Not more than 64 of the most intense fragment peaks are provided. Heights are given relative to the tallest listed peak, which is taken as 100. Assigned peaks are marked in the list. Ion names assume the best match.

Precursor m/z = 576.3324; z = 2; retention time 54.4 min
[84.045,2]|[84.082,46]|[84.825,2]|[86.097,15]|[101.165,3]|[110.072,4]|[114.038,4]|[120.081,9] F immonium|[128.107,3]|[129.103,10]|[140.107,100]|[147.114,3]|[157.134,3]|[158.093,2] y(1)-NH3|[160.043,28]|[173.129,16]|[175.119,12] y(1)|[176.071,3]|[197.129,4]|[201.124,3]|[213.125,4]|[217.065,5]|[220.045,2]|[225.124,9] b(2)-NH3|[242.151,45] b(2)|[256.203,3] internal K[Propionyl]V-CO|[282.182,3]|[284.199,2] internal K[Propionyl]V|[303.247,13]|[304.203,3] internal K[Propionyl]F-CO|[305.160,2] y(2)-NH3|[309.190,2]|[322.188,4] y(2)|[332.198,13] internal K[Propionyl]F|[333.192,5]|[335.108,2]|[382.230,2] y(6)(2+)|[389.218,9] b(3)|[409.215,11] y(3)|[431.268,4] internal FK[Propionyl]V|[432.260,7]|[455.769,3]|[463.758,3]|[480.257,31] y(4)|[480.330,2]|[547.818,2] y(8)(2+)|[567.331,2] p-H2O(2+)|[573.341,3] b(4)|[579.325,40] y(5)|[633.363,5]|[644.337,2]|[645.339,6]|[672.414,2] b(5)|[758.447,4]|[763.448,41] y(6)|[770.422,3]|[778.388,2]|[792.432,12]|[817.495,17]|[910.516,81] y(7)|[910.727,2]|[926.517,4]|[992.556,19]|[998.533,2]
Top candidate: GK[Propionyl]FK[Propionyl]VASFR (very likely)
Calculated mass: 1150.6499 Da
Error: +0.3 ppm
Species: Homo sapiens

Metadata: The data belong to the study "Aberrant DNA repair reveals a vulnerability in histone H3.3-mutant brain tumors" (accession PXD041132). The sample was sourced from Homo sapiens. Conditions of this sample: strain: U2OS; material: cells (histone gel bands from total extract). The proteins had been digested by trypsin. Instrument = Q Exactive HF; fragmentation = HCD.